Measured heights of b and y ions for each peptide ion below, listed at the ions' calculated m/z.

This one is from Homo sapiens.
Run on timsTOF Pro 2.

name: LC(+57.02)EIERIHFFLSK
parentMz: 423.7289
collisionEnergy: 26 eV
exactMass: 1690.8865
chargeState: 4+
masses: [234.145,347.229,389.716,494.297,588.830,641.366,645.372,709.893,773.398,778.425,801.392,914.476,1051.535]
heights: [510,448,465,456,407,999,440,415,312,304,304,308,390]
annotation: ["y2","y3","y6++","y4","y9++","y5","y10++","y11++","b12++","y6","b6","b7","b8"]

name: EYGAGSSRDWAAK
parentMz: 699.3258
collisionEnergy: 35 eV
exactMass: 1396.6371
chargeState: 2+
masses: [475.266,478.193,565.225,746.394,923.385,977.480,1105.538,1180.502,1251.539]
heights: [639,936,837,765,999,495,459,90,333]
annotation: ["y4","b5","b6","y6","b9","y9","y11","b11","b12"]

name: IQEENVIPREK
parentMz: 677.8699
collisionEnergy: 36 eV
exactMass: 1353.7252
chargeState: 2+
masses: [242.150,371.193,500.235,529.309,614.278,642.393,713.346,741.462,826.430,855.505,923.483,984.547,1113.590,1241.648]
heights: [913,614,477,827,201,706,522,344,287,545,235,999,781,632]
annotation: ["b2","b3","b4","y4","b5","y5","b6","y6","b7","y7","b8","y8","y9","y10"]

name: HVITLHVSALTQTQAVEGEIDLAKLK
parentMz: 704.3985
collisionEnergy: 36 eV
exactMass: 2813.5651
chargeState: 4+
masses: [351.208,465.287,536.319,558.319,643.372,650.872,687.440,701.396,701.409,765.425,986.588,1064.573,1115.631,1214.699,1285.736,1514.842]
heights: [616,580,999,467,658,724,221,150,371,431,419,437,263,383,209,60]
annotation: ["b6++","y8++","b10++","y10++","y12++","b12++","y6","b13++","b6","b14++","y9","b20++","y10","y11","y12","y14"]

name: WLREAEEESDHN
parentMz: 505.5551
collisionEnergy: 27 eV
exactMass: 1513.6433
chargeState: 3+
masses: [270.120,385.147,393.201,456.272,472.179,522.243,601.221,608.247,656.352,664.789,691.802,730.264,785.394,859.306,914.437,930.344,1043.479,1245.538]
heights: [159,377,328,232,543,100,650,394,408,999,404,484,795,283,180,142,162,180]
annotation: ["y2","y3","b6++","b3","y4","b8++","y5","y10++","b5","y11++","b11++","y6","b6","y7","b7","y8","b8","b10"]

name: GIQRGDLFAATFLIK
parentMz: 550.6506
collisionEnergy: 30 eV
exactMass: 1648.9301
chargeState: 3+
masses: [260.197,370.706,373.281,479.759,512.294,520.349,621.397,627.321,692.434,740.405,740.420,763.471,887.473,910.540,958.510,1029.548]
heights: [411,572,230,427,359,644,572,741,620,999,427,874,314,572,290,101]
annotation: ["y2","b7++","y3","b9++","b5","y4","y5","b6","y6","b7","y13++","y7","b8","y8","b9","b10"]

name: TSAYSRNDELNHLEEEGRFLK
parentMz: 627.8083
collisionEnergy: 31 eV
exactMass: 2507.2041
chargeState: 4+
masses: [423.187,512.720,563.366,620.388,629.333,686.354,742.896,751.355,807.418,815.876,864.931,878.473,1007.516,1120.600,1257.659]
heights: [460,624,736,927,795,710,841,999,440,723,421,361,322,795,526]
annotation: ["b4","b9++","y4","y5","y10++","y11++","y12++","b13++","y13++","b14++","y14++","y7","y8","y9","y10"]

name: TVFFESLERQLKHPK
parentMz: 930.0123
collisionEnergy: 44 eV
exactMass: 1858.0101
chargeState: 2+
masses: [244.166,381.224,495.260,824.419,1350.705,1615.859]
heights: [304,999,344,622,370,199]
annotation: ["y2","y3","b4","b7","b11","b13"]

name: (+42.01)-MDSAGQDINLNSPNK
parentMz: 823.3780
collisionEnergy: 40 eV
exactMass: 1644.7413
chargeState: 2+
masses: [261.156,289.085,358.208,376.117,445.241,447.154,504.176,559.283,672.367,747.261,786.410,899.495,974.388,1014.521,1087.472,1142.580,1199.601,1270.639,1288.547,1472.698]
heights: [685,429,781,768,371,577,275,448,352,237,186,237,640,487,282,301,999,199,423,455]
annotation: ["y2","b2","y3","b3","y4","b4","b5","y5","y6","b7","y7","y8","b9","y9","b10","y10","y11","y12","b12","y14"]

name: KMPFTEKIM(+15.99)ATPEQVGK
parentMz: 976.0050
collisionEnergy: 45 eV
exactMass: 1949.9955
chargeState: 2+
masses: [605.312,829.441,975.533,976.477,1520.749]
heights: [820,318,609,999,417]
annotation: ["b5","y8","b8","y9","b13"]

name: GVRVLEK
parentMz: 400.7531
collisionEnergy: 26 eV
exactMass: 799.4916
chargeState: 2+
masses: [313.198,389.239,412.267,488.308,525.351,644.409,654.393]
heights: [405,292,418,329,282,302,999]
annotation: ["b3","y3","b4","y4","b5","y5","b6"]